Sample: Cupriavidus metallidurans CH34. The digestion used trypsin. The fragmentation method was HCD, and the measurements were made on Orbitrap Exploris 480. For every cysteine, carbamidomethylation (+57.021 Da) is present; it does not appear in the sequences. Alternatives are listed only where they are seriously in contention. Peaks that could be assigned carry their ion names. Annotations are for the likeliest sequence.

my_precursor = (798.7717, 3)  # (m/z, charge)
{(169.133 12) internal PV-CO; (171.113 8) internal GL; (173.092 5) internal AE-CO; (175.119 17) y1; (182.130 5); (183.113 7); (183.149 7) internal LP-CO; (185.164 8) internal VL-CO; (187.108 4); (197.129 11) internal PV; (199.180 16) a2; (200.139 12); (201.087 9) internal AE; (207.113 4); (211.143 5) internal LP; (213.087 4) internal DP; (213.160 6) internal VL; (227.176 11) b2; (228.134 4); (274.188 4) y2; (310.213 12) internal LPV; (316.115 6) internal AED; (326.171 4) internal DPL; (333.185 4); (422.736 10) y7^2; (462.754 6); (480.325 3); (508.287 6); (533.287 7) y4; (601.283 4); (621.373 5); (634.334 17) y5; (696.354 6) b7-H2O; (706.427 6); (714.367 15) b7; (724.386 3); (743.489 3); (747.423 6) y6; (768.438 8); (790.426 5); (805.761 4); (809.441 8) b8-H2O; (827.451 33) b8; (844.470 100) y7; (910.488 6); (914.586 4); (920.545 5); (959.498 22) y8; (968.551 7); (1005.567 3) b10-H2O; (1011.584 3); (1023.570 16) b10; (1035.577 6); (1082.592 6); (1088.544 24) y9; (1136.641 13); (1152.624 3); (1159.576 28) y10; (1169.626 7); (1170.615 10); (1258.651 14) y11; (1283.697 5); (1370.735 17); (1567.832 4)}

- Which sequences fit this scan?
  LLAEETGLPVLVAEDPLTCVVR (prob. 99%)
Probably mixed in: QVSFTDTIFIIGTR, charge 2, m/z 799.43; its peaks: b2 (228.134), y6 (706.427), y9 (1035.577), y11 (1283.697), y12 (1370.735)